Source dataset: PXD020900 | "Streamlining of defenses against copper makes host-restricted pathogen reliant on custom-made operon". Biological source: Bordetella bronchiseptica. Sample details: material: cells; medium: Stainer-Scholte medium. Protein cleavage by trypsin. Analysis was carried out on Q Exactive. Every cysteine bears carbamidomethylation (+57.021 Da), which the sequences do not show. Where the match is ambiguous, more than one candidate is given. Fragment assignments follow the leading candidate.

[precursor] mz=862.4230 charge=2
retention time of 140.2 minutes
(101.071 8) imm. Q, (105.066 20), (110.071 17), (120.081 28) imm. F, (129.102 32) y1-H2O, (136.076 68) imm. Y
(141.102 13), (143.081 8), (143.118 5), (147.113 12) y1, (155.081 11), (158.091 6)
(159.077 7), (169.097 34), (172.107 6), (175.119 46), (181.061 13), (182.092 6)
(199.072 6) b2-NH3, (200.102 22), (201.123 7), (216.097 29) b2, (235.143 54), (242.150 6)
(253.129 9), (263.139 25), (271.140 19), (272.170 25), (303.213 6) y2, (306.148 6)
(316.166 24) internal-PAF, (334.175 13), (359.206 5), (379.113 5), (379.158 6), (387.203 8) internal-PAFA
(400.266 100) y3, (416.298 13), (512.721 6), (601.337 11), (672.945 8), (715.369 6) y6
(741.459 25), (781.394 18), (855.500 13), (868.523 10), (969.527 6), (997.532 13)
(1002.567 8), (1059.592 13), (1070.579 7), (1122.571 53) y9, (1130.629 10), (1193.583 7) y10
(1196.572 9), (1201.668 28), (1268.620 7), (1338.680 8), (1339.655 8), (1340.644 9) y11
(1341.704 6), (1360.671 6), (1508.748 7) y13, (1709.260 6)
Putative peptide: SQPAFAPYFEADPRK (99%)
Mods: none
Mass error: -3.0 ppm
Bonds covered: 8 of 14
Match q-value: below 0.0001
Species: Bordetella bronchiseptica
Neutral mass: 1722.831 Da
Order taken from the database: S1-Q2, P3-A4, P7-F9, E10-D12